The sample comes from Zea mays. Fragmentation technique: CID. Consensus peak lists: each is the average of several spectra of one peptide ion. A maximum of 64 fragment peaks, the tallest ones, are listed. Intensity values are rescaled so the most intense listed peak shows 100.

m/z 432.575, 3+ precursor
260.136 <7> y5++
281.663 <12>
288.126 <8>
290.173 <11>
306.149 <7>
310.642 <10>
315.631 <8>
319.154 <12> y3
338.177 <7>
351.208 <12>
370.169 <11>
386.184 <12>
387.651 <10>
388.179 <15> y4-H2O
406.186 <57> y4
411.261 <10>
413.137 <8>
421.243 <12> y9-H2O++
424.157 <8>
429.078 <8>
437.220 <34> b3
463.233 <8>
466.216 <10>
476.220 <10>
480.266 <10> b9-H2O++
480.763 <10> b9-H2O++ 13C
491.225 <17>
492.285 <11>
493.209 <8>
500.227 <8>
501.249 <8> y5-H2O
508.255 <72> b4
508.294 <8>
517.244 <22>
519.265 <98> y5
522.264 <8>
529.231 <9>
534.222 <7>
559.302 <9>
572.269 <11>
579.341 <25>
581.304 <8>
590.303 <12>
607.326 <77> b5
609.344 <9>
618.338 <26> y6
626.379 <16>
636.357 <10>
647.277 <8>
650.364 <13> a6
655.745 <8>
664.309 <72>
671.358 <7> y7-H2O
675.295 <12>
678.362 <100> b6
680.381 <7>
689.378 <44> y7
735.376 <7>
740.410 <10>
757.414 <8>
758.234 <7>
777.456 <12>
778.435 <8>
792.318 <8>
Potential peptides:
1) WLHAVAVLSDGK	0.99
Modified residues: none
Formula: C60H94N16O16
Monoisotopic mass: 1294.7034 Da
Matched intensity: 53%
Bond coverage: 7 of 11